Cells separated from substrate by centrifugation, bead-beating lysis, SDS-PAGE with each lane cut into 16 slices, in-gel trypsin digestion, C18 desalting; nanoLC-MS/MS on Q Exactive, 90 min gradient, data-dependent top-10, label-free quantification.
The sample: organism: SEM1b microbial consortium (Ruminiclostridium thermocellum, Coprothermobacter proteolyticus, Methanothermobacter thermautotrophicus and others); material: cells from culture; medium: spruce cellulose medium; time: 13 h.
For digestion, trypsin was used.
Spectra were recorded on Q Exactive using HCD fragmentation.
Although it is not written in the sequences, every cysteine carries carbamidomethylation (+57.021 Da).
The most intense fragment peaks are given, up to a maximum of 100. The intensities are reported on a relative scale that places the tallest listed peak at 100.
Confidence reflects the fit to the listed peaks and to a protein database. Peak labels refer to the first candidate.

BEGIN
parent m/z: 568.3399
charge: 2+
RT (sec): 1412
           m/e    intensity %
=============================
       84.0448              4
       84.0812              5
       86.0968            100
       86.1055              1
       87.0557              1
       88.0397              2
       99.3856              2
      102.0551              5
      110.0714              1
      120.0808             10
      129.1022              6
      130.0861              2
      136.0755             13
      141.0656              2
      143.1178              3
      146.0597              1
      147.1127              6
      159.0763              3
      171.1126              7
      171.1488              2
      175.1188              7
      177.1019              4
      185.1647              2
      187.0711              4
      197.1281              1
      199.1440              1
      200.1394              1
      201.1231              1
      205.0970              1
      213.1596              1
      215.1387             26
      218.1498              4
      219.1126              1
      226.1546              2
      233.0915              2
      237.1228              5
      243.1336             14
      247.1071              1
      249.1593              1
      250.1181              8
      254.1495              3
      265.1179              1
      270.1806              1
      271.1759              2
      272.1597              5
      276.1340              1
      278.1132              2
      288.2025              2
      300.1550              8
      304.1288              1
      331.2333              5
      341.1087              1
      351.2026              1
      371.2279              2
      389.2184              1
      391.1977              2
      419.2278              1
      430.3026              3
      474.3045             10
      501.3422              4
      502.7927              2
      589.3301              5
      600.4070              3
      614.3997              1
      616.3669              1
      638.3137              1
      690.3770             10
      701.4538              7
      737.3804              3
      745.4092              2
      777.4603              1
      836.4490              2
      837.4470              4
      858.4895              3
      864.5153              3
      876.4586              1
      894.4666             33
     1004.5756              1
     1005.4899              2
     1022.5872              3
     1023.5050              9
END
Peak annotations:
147.1127,y1 +K
218.1498,y2 +A
331.2333,y3 +L
430.3026,y4 +V
501.3422,y5 +A
701.4538,y7 +SL
864.5153,y8 +Y
1022.5872,y10 +GT
171.1126,b2 +IG
272.1597,b3 +T
129.1022,y1-H2O
130.0861,y1-NH3
200.1394,y2-H2O
201.1231,y2-NH3
1004.5756,y10-H2O
502.7927,y10-H2O++
254.1495,b3-H2O
143.1178,a2
141.0656,internal GT-H2O
159.0763,internal GT
185.1647,internal VL-CO
213.1596,internal VL
237.1228,internal TY-CO
247.1071,internal TY-H2O
265.1179,internal TY
371.2279,internal SLAV
84.0812,imm(K-NH3)
86.0968,imm(L/I)
136.0755,imm(Y)
Proposed peptide: IGTYSLAVLAK
Posterior probability: 99%
Molecular formula: C53H90N12O15
Theoretical neutral mass: 1134.6649 Da
Error: +0.3 ppm
Intensity explained: 48%
Cleavages seen: 9 of 10
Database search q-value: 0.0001
Organism: Acetivibrio thermocellus
Order not fixed by the main ion series: S5-L6
Probably mixed in: IEGFTDSVIR, charge 2, m/z 568.80; its peaks: y1 175.1188, b2 243.1336, y2 288.2025, b3 300.1550, y4 474.3045, y5 589.3301, y6 690.3770, y7 837.4470, y8 894.4666, y9 1023.5050